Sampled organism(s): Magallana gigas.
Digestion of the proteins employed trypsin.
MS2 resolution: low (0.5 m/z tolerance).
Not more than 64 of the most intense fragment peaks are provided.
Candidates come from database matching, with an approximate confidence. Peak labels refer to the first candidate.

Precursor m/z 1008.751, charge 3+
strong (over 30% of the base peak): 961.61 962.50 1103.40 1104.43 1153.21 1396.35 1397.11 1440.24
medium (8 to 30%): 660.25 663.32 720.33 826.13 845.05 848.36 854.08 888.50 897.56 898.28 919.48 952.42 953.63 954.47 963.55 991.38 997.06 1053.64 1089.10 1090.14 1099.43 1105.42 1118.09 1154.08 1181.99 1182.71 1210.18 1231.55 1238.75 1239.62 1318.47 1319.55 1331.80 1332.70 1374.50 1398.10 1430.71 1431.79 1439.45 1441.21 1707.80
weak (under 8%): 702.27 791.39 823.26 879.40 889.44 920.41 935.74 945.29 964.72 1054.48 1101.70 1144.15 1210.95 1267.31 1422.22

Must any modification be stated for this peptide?
Yes, modified as follows: carbamidomethylation on C6 and carbamidomethylation on C9.

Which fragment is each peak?
720.33 y8, 791.39 y9, 848.36 y10, 919.48 y11, 1103.40 y13, 1231.55 y14, 1318.47 y15, 660.25 y15 2+, 1101.70 y23 2+, 823.26 b6, 952.42 b7, 1099.43 b8, 1374.50 b10, 854.08 b14 2+, 897.56 b15 2+, 961.61 b16 2+, 1053.64 b18 2+, 1089.10 b19 2+, 1153.21 b21 2+, 1210.18 b23 2+, 1238.75 b24 2+, 1267.31 b25 2+, 1331.80 b26 2+, 1396.35 b27 2+, 702.27 y8-H2O, 1144.15 b21-H2O 2+, 663.32 b5 or y7, 826.13 y19 2+ or b24 3+, 845.05 b14-H2O 2+ or b25 3+, 1439.45 b28 2+ or y28 2+, 920.41 y11 13C, 1104.43 y13 13C, 1319.55 y15 13C

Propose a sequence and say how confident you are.
FRDMLC(cam)EFC(cam)DSSSASKPSAGAGGGGEESQ [almost certain, 99%]